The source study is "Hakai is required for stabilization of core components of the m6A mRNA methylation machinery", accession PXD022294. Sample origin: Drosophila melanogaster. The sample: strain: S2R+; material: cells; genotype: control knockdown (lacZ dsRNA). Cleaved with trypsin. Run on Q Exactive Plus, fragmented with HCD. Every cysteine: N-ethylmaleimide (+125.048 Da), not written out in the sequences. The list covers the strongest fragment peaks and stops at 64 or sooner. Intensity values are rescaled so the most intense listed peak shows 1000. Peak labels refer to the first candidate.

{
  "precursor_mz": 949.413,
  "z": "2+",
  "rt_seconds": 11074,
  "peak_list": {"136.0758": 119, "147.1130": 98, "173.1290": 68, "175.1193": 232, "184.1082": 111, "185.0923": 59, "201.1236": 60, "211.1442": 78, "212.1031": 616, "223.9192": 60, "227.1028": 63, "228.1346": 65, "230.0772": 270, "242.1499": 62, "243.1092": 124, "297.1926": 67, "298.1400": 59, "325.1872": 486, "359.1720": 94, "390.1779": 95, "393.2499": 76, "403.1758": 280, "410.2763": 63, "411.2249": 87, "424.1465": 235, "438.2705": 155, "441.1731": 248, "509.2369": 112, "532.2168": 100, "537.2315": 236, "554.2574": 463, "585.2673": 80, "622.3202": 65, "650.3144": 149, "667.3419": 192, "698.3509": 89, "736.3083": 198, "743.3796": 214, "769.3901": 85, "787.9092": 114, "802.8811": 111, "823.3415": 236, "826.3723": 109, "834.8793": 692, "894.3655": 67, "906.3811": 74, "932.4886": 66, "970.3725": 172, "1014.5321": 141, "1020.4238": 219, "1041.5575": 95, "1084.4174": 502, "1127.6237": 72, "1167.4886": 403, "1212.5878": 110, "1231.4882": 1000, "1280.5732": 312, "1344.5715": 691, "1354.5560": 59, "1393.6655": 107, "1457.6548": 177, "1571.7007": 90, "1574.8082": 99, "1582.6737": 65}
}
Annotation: {"y1": 175.1193, "y2": 403.1758, "y3": 532.2168, "y5": 736.3083, "y6": 823.3415, "y7": 970.3725, "y8": 1084.4174, "y9": 1231.4882, "y10": 1344.5715, "y11": 1457.6548, "y12": 1571.7007, "y13++": 834.8793, "b2": 230.0772, "b4": 441.1731, "b5": 554.2574, "b6": 667.3419, "y7-CH4SO": 906.3811, "y8-CH4SO": 1020.4238, "y9-CH4SO": 1167.4886, "y10-CH4SO": 1280.5732, "y11-CH4SO": 1393.6655, "y13-CH4SO++": 802.8811, "y13-NH3++": 826.3723, "b4-NH3": 424.1465, "b5-NH3": 537.2315, "b6-NH3": 650.3144, "int NP-CO": 184.1082, "int NP": 212.1031, "int NL": 228.1346, "int PNL": 325.1872, "int PNLL": 438.2705}
Plausible peptides: {"DNPNLLFNM(+15.99)SGFECR": 0.99}
Formula: C81H120N22O27S2; Explained intensity: 76%; Bond coverage: 12 of 14; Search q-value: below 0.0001; Protein match: Pre-mRNA-processing-splicing factor 8 (Prp8, A1Z8U0); Residues: 1241-1255; Protein's organism: Drosophila melanogaster; Neutral mass: 1896.811 Da